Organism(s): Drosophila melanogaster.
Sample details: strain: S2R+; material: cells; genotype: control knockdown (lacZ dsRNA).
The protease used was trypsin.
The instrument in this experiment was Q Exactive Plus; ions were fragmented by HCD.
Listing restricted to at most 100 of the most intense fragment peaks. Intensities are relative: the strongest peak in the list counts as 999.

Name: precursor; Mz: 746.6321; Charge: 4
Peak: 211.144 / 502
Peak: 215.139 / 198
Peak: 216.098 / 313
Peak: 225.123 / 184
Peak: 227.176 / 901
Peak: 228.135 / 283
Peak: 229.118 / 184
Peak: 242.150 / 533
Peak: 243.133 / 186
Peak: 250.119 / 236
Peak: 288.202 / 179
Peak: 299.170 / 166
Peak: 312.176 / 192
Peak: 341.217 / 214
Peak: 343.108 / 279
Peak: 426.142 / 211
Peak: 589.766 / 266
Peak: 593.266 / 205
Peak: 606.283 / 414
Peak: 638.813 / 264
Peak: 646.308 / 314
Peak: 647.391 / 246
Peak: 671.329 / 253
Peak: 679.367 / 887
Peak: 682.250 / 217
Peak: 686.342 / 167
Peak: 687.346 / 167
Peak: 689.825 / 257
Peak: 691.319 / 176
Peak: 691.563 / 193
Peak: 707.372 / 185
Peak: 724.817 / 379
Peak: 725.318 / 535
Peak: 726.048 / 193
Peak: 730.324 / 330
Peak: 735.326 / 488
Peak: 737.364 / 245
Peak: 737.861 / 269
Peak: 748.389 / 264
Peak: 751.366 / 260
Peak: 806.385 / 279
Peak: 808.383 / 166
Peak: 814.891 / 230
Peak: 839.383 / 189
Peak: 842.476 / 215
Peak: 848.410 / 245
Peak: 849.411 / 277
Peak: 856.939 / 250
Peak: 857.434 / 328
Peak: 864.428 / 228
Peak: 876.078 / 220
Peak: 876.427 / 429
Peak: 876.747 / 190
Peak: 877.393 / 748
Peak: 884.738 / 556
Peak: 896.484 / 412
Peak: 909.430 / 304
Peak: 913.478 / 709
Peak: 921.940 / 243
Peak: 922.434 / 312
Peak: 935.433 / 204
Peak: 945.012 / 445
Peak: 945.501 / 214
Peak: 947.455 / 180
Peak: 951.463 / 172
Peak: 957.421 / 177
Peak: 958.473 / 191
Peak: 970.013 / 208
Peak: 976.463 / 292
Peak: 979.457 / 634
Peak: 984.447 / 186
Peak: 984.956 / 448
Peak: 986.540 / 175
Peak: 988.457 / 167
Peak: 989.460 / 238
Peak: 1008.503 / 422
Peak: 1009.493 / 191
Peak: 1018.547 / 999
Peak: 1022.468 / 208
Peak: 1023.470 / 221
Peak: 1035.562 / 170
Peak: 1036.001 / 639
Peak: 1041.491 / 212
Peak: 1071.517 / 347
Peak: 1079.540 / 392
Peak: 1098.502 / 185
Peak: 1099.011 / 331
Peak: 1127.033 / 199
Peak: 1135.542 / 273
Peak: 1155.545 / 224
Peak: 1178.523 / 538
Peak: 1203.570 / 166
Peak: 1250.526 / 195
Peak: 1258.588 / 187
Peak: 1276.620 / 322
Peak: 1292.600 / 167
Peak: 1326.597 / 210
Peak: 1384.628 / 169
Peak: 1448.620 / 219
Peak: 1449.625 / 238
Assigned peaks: 707.372 y6, 686.342 y11++, 814.891 y13++ +QE, 864.428 y14++ +V, 921.940 y15++ +D, 979.457 y16++ +D, 1036.001 y17++ +L, 1071.517 y18++ +A, 1135.542 y19++ +Q, 806.385 y20+++ +M[Oxidation], 1258.588 y21++ +V, 227.176 b2 +LI, 842.476 b7, 947.455 y16-CH4SO++, 1127.033 y19-NH3++, 896.484 b8-NH3, 922.434 y15++ M+1
Candidate: LIIQVM[Oxidation]QALDDVQEYHNLHSNM[Oxidation]LVK
Match confidence: very high, 98%
Mods: oxidation on M6 and oxidation on M22; Chemical formula: C130H211N35O41S2; Theoretical neutral mass: 2982.4943 Da; Precursor error: +1.7 ppm; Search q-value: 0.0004; Protein match: WASH complex subunit homolog 5 (Strump, Q9VUY8); Residues: 517-541; Organism: Drosophila melanogaster; Neutral mass: 2982.499 Da; Residues the ladder does not order: I3-Q4, Q13-E14, Y15-H19, S20-K25